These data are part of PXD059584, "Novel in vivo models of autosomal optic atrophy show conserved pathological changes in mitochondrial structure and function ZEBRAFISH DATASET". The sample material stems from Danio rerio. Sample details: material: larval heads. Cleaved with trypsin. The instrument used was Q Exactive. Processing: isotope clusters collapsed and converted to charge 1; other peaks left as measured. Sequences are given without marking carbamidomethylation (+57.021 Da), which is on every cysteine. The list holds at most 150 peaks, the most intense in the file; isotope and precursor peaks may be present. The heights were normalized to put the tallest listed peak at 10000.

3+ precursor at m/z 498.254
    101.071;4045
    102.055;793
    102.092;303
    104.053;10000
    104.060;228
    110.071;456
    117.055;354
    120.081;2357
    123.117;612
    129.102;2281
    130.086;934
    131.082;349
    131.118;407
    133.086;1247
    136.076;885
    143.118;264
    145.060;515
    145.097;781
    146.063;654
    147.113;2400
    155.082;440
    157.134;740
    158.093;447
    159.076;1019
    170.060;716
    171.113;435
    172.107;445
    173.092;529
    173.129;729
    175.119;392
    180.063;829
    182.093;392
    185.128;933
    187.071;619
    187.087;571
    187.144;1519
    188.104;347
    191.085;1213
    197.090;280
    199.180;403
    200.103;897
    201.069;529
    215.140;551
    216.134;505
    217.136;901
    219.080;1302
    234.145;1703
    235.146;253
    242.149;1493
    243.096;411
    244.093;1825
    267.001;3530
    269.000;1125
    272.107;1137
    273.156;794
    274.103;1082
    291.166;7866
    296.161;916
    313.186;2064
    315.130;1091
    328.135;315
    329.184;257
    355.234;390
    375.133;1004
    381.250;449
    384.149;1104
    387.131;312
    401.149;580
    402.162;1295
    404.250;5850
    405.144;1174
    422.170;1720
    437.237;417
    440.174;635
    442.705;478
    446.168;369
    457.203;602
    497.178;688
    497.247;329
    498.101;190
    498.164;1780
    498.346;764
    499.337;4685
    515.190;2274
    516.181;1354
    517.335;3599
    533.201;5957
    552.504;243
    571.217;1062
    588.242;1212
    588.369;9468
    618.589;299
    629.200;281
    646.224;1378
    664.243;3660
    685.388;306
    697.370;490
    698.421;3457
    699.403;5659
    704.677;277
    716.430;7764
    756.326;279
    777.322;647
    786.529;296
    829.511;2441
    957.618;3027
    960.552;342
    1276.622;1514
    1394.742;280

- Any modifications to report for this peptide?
  No.

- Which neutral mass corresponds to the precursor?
  Neutral mass = 3 × (m/z − 1.00728) = 1491.740 Da.

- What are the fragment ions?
  immonium Q 101.07, immonium M 104.05, y1-H2O 129.10, y1-NH3 130.09, int(SA-CO) 131.08, int(LG-CO) 143.12, int(GS) 145.06, y1 147.11, int(AL-CO) 157.13, int(SA) 159.08, int(LG) 171.11, int(QA-CO) 172.11, int(AL) 185.13, int(AD) 187.07, a2 191.09, int(QA) 200.10, b2-H2O 201.07, y2-H2O 216.13, b2 219.08, y2 234.15, y2 isotope 235.15, int(LQ) 242.15, int(DQ) 244.09, b3-H2O 272.11, y3-H2O 273.16, int(SAD) 274.10, y3 291.17, int(LQA) 313.19, int(ADQ) 315.13, int(ALLG) 355.23, int(DQM) 375.13, b4-H2O 387.13, int(SADQ) 402.16, y4 404.25, b4 405.14, int(ADQM) 446.17, b5-H2O 515.19, b5-NH3 516.18, y5 517.34, b5 533.20, y6 588.37, b6-H2O 646.22, b6 664.24, y7-H2O 698.42, y7-NH3 699.40, y7 716.43, b7 777.32, y8 829.51, y9 960.55

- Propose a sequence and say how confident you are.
  1) MSADQMLQALLGSK, secure, 99%

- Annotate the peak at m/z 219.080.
  What appears at m/z 219.080 is b2, namely the first 2 residues (MS), charge 1+.